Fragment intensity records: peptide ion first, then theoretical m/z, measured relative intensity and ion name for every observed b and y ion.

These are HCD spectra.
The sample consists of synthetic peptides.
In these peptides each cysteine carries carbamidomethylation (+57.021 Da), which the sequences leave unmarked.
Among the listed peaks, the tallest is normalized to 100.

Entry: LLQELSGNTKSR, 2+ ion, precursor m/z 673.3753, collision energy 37
(175.119,16) y1
(227.175,20) b2
(262.151,14) y2
(331.683,3) y6++
(355.234,14) b3
(375.199,7) y7++
(390.246,8) y3
(431.741,4) y8++
(484.277,9) b4
(491.294,9) y4
(496.262,2) y9++
(560.291,3) y10++
(605.337,7) y5
(616.833,3) y11++
(662.358,42) y6
(749.390,100) y7
(862.474,73) y8
(991.517,66) y9
(1119.575,39) y10
(1232.659,4) y11

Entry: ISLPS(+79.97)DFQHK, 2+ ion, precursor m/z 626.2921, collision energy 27
(147.113,12) y1
(201.123,37) b2
(284.172,7) y2
(314.207,7) b3
(469.692,100) y7++
(526.234,57) y8++
(559.299,13) y4
(569.750,24) y9++
(674.326,11) y5
(938.377,74) y7
(1051.461,9) y8
(1138.493,10) y9

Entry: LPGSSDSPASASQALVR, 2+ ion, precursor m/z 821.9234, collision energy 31
(175.119,9) y1
(211.144,7) b2
(268.166,5) b3
(274.187,4) y2
(355.198,5) b4
(387.271,4) y3
(442.230,2) b5
(458.309,4) y4
(500.283,6) y10++
(543.799,1) y11++
(557.257,11) b6
(586.367,3) y5
(644.289,9) b7
(673.399,11) y6
(716.855,2) y15++
(744.436,9) y7
(765.381,100) y16++
(812.378,3) b9
(831.468,17) y8
(902.505,8) y9
(970.448,1) b11
(999.558,74) y10
(1086.590,37) y11
(1201.617,11) y12
(1256.575,2) b14
(1288.649,13) y13
(1375.681,5) y14
(1432.703,17) y15
(1529.755,1) y16

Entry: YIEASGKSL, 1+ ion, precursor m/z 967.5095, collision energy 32
(219.134,7) y2
(277.155,99) b2
(347.229,54) y3
(404.250,57) y4
(406.197,100) b3
(477.234,57) b4
(491.282,79) y5
(562.320,56) y6
(564.266,19) b5
(621.288,23) b6
(691.362,47) y7
(749.383,38) b7
(804.446,12) y8
(836.415,86) b8

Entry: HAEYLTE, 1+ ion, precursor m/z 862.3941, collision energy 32
(209.103,100) b2
(249.108,9) y2
(338.146,57) b3
(362.192,5) y3
(501.209,67) b4
(614.293,43) b5
(715.341,8) b6

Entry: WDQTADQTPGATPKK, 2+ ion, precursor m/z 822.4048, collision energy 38
(147.113,6) y1
(275.208,16) y2
(302.114,27) b2
(372.261,81) y3
(430.172,8) b3
(473.308,13) y4
(531.220,5) b4
(601.367,7) y6
(698.420,100) y7
(799.467,19) y8
(927.526,14) y9
(1042.553,26) y10
(1113.590,29) y11
(1214.638,8) y12

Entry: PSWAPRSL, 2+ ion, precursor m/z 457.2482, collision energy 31
(132.102,2) y1
(185.092,20) b2
(371.171,5) b3
(442.208,3) b4
(472.288,39) y4
(543.325,38) y5
(729.404,61) y6
(816.436,100) y7